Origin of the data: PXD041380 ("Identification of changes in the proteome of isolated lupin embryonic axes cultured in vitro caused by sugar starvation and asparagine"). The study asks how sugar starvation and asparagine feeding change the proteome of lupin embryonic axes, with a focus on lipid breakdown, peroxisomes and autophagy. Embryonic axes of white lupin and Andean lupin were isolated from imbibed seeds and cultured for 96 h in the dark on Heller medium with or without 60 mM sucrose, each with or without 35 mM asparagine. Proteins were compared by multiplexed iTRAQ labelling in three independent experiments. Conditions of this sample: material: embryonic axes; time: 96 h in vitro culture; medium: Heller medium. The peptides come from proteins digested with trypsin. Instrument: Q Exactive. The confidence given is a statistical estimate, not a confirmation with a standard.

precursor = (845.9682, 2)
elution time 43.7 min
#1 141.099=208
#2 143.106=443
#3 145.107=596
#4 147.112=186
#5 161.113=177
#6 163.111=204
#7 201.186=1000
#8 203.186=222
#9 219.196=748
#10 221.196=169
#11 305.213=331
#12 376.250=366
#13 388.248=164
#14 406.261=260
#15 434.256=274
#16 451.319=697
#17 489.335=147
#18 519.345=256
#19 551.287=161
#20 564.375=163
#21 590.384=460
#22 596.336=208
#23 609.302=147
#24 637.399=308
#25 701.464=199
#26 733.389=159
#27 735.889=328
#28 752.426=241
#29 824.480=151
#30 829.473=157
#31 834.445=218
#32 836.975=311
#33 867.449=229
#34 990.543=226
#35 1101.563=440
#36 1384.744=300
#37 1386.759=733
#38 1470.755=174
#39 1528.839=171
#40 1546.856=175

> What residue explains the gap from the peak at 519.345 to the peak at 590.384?
Subtraction gives 71.039, which matches the residue mass of alanine (A) (71.037).

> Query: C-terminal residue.
Lysine (K)

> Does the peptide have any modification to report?
Yes, as follows: an iTRAQ 8-plex tag on the N-terminus, deamidation on N6 and an iTRAQ 8-plex tag on K9.

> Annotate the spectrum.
{"451.319": "y1", "590.384": "b3", "1101.563": "y6", "305.213": "intact tag", "836.975": "parent-H2O++", "637.399": "y2", "406.261": "b1", "519.345": "b2", "752.426": "y3", "867.449": "y4", "551.287": "y6++"}

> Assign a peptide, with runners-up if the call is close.
[iTRAQ8plex]-TIAPHN[Deamidated]DWK[iTRAQ8plex]
Posterior probability: 0.99
Close rivals: none in contention

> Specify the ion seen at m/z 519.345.
Peak at m/z 519.345, assigned b2: the first 2 residues (TI), charge 1+.

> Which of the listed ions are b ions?
b1, b2 and b3.

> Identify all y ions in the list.
y1, y2, y3, y4 and y6.